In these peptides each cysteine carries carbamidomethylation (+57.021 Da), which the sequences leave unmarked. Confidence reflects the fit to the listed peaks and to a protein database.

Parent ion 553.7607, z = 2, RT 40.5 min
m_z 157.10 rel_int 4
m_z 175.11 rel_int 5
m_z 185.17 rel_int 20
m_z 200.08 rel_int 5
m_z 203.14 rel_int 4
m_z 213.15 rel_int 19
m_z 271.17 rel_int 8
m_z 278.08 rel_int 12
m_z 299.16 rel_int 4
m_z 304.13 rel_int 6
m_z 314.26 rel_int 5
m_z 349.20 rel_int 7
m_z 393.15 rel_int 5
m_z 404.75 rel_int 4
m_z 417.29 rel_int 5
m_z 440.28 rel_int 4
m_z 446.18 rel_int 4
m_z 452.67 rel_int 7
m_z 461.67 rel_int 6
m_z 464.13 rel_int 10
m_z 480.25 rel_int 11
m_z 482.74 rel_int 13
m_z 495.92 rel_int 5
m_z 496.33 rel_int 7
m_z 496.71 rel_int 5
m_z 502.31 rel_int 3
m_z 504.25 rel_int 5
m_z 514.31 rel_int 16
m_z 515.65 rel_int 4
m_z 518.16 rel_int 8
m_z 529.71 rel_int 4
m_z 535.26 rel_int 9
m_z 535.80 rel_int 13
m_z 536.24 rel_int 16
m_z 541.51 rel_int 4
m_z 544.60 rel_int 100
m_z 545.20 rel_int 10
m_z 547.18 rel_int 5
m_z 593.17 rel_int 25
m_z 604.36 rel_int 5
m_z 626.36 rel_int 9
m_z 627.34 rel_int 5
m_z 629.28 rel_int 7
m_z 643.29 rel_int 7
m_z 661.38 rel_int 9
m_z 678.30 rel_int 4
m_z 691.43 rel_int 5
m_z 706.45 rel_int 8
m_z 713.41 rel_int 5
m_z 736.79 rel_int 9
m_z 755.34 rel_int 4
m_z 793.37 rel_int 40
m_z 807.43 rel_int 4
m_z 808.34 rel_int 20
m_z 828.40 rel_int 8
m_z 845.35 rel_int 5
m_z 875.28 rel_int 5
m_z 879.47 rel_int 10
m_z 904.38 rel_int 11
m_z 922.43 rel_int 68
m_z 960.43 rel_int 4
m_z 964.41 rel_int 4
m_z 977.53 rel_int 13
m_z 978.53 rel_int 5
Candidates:
#1 ALESLEDSDK - 99%
Modified residues: none | Matched intensity: 51% | Backbone bonds with an ion: 9 of 9 | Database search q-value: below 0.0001 | Protein: Major vault protein (AB1Y20_020887, A0AB34JZD3) | Precursor neutral mass: 1105.507 Da | Order not shown by the fragments: none
Peak identities:
m_z 157.10 rel_int 4 annotation a2
m_z 175.11 rel_int 5 annotation ?
m_z 185.17 rel_int 20 annotation b2
m_z 200.08 rel_int 5 annotation ?
m_z 203.14 rel_int 4 annotation ?
m_z 213.15 rel_int 19 annotation ?
m_z 271.17 rel_int 8 annotation ?
m_z 278.08 rel_int 12 annotation ?
m_z 299.16 rel_int 4 annotation ?
m_z 304.13 rel_int 6 annotation ?
m_z 314.26 rel_int 5 annotation b3
m_z 349.20 rel_int 7 annotation y3
m_z 393.15 rel_int 5 annotation ?
m_z 404.75 rel_int 4 annotation ?
m_z 417.29 rel_int 5 annotation ?
m_z 440.28 rel_int 4 annotation ?
m_z 446.18 rel_int 4 annotation y4-H2O
m_z 452.67 rel_int 7 annotation ?
m_z 461.67 rel_int 6 annotation ?
m_z 464.13 rel_int 10 annotation y4
m_z 480.25 rel_int 11 annotation ?
m_z 482.74 rel_int 13 annotation ?
m_z 495.92 rel_int 5 annotation ?
m_z 496.33 rel_int 7 annotation b5-H2O
m_z 496.71 rel_int 5 annotation ?
m_z 502.31 rel_int 3 annotation ?
m_z 504.25 rel_int 5 annotation ?
m_z 514.31 rel_int 16 annotation b5
m_z 515.65 rel_int 4 annotation ?
m_z 518.16 rel_int 8 annotation y9(2+)
m_z 529.71 rel_int 4 annotation ?
m_z 535.26 rel_int 9 annotation ?
m_z 535.80 rel_int 13 annotation ?
m_z 536.24 rel_int 16 annotation ?
m_z 541.51 rel_int 4 annotation ?
m_z 544.60 rel_int 100 annotation p-H2O(2+)
m_z 545.20 rel_int 10 annotation ?
m_z 547.18 rel_int 5 annotation ?
m_z 593.17 rel_int 25 annotation y5
m_z 604.36 rel_int 5 annotation ?
m_z 626.36 rel_int 9 annotation ?
m_z 627.34 rel_int 5 annotation ?
m_z 629.28 rel_int 7 annotation ?
m_z 643.29 rel_int 7 annotation b6
m_z 661.38 rel_int 9 annotation ?
m_z 678.30 rel_int 4 annotation ?
m_z 691.43 rel_int 5 annotation ?
m_z 706.45 rel_int 8 annotation y6
m_z 713.41 rel_int 5 annotation ?
m_z 736.79 rel_int 9 annotation ?
m_z 755.34 rel_int 4 annotation ?
m_z 793.37 rel_int 40 annotation y7
m_z 807.43 rel_int 4 annotation ?
m_z 808.34 rel_int 20 annotation ?
m_z 828.40 rel_int 8 annotation ?
m_z 845.35 rel_int 5 annotation b8
m_z 875.28 rel_int 5 annotation ?
m_z 879.47 rel_int 10 annotation ?
m_z 904.38 rel_int 11 annotation y8-H2O
m_z 922.43 rel_int 68 annotation y8
m_z 960.43 rel_int 4 annotation b9
m_z 964.41 rel_int 4 annotation ?
m_z 977.53 rel_int 13 annotation ?
m_z 978.53 rel_int 5 annotation ?

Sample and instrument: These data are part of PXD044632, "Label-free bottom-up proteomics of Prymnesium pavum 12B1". Sample origin: Prymnesium parvum. The sample: strain: 12B1; material: lyophilized cell pellet; extract: tryptic peptides (urea/SDS lysate). The digesting enzyme was trypsin. The mass spectrometer used was Orbitrap Fusion, with CID as the fragmentation method. The fragment scans are low resolution (about ±0.5 m/z).